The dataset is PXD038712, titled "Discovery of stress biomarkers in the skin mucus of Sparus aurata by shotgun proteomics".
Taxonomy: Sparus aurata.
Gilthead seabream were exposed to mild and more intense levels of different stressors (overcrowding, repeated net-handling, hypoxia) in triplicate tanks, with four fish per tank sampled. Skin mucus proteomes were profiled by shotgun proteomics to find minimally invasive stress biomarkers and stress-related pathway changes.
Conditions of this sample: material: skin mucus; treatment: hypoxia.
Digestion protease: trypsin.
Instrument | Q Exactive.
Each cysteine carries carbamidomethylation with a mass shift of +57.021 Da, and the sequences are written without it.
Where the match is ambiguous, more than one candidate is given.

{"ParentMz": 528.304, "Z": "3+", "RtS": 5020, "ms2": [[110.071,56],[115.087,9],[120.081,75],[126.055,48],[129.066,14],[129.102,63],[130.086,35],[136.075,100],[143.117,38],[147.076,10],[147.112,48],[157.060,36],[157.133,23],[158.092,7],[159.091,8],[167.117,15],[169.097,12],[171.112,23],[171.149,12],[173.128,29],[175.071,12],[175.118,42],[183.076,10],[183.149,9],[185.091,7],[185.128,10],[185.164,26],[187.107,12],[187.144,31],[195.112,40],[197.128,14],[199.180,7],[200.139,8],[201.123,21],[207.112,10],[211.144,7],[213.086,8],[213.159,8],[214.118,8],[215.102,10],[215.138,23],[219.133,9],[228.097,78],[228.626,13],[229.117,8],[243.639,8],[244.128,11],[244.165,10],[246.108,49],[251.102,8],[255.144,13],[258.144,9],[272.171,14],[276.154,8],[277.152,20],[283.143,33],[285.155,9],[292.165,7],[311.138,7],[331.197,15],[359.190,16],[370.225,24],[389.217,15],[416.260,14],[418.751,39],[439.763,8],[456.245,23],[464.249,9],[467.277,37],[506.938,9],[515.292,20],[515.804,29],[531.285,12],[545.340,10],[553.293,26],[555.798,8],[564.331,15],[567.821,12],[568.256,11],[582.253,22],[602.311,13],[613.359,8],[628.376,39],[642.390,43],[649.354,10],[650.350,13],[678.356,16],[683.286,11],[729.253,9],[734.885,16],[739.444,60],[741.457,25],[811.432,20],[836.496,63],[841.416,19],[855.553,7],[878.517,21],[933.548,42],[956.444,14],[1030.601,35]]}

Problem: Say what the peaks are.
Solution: y(1) 175.118, y(5) 545.340, y(6) 642.390, y(7) 739.444, y(7)(2+) 370.225, y(8) 836.496, y(8)(2+) 418.751, y(9) 933.548, y(9)(2+) 467.277, y(10) 1030.601, y(10)(2+) 515.804, y(11)(2+) 564.331, b(2) 175.071, b(3) 246.108, b(4) 359.190, b(5) 456.245, b(6) 553.293, b(7) 650.350, y(1)-NH3 158.092, b(2)-H2O 157.060, b(3)-H2O 228.097, a(2) 147.076, a(4) 331.197, int PPP 292.165, int PPPP 389.217

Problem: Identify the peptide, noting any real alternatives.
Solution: SSAIPPPPPPPSALVR
How sure: firm, 99%
Probable second peptide in the scan: IGNYGAQHILSGVPR (3+, m/z 527.95): b(2) 171.112, y(2) 272.171, b(3) 285.155, y(5) 515.292, y(6) 628.376, y(7) 741.457, y(8) 878.517